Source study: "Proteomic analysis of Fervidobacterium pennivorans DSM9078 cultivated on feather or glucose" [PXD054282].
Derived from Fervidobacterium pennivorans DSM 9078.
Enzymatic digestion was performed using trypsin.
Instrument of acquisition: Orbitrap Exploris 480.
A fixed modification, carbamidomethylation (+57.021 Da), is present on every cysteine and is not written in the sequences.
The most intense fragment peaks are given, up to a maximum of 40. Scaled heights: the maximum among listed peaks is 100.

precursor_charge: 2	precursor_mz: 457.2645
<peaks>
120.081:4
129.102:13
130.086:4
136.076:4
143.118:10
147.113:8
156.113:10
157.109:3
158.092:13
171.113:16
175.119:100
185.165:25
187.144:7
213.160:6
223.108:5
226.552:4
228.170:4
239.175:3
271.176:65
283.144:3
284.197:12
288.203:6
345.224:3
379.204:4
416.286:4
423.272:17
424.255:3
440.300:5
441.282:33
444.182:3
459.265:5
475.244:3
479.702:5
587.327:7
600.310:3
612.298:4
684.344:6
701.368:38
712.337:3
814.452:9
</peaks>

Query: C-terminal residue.
Arginine, R.

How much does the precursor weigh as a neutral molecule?
The expression (m/z − 1.00728) × 2 evaluates to 912.514 Da.

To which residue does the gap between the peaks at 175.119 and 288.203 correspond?
The spacing comes out at 113.084. That corresponds to leucine or isoleucine (L/I), residue mass 113.084.

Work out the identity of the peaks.
y1 +R 175.119
y2 +I 288.203
y3 +G 345.224
y4 +N 459.265
y5 +Q 587.327
y6 +N 701.368
y7 +L 814.452
b2 +VL 213.160
y1-H2O 157.109
y1-NH3 158.092
y2-NH3 271.176
y6-NH3 684.344
a2 185.165
int. GI-CO 143.118
int. GI 171.113

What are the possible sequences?
VLNQNGIR, 0.99

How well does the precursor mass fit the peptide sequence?
Calculated m/z 457.2643 implies an error of +0.4 ppm.